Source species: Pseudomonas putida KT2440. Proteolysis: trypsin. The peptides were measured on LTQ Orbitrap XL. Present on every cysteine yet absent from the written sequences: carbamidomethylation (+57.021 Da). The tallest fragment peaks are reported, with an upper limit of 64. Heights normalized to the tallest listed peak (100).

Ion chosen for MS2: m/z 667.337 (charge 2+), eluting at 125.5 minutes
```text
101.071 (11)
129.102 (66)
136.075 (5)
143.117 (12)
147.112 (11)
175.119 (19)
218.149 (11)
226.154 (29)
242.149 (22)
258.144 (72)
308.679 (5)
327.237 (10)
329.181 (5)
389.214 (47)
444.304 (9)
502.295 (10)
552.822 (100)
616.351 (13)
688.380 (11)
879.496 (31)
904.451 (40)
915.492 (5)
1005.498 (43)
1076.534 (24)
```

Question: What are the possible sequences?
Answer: {"SGLATSEWIGNAK": "99%"}

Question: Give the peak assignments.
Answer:
| m/z | ion |
|---|---|
| 129.102 | y1-H2O |
| 147.112 | y1 |
| 218.149 | y2 |
| 242.149 | GLA internal |
| 258.144 | b3 |
| 329.181 | b4 |
| 389.214 | y4 |
| 502.295 | y5 |
| 688.380 | y6 |
| 904.451 | y8 |
| 1005.498 | y9 |
| 1076.534 | y10 |

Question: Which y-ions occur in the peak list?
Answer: y1, y2, y4, y5, y6, y8, y9 and y10.

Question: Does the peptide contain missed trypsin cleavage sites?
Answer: Missed sites: 0.

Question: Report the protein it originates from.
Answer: Tryptophan 2-monooxygenase (PP_4983, Q88D45), residues 66 to 78.